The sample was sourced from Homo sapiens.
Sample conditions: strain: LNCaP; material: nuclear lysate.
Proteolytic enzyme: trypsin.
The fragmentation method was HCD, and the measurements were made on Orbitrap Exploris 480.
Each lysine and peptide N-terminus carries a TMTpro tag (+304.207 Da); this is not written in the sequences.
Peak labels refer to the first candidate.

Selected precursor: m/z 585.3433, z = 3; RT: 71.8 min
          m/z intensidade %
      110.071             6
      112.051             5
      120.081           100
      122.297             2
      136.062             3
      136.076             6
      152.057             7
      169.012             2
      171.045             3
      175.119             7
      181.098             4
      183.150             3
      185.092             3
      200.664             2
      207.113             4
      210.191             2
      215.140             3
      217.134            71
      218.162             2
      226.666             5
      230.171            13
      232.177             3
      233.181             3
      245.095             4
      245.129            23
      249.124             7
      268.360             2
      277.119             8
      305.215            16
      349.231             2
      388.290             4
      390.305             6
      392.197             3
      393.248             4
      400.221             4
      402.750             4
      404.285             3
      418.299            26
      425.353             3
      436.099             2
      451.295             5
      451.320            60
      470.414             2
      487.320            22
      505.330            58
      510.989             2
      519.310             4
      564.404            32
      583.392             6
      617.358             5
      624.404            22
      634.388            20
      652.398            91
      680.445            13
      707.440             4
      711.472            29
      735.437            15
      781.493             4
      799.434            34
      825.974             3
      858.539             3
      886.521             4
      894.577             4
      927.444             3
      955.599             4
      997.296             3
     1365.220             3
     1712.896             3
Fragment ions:
- 120.08: Imm-F
- 217.13: internal-PF-CO
- 245.10: internal-M(ox)P
- 245.13: internal-PF
- 305.22: cleaved tag
- 390.31: a1
- 392.20: internal-PFF
- 418.30: b1
- 451.32: y1
- 487.32: b2-H2O
- 505.33: b2
- 564.40: y2
- 624.40: a3
- 634.39: b3-H2O
- 652.40: b3
- 711.47: y3
- 735.44: b4-CH4SO
- 799.43: b4
- 858.54: y4
- 955.60: y5
Top hit: LSFM(ox)PFFLK
Match confidence: 99%
Mods: oxidation on M4 | Formula: C74[13C]14H134N12[15N]4O18S | Calculated monoisotopic mass: 1753.0134 Da | Error: -3.0 ppm | Bond coverage: 8 of 8 | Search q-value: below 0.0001 | Protein match: Lipoamide acyltransferase component of branched-chain alpha-keto acid dehydrogenase complex, mitochondrial (DBT, P11182) | Protein's organism: Homo sapiens | Order not shown by the fragments: none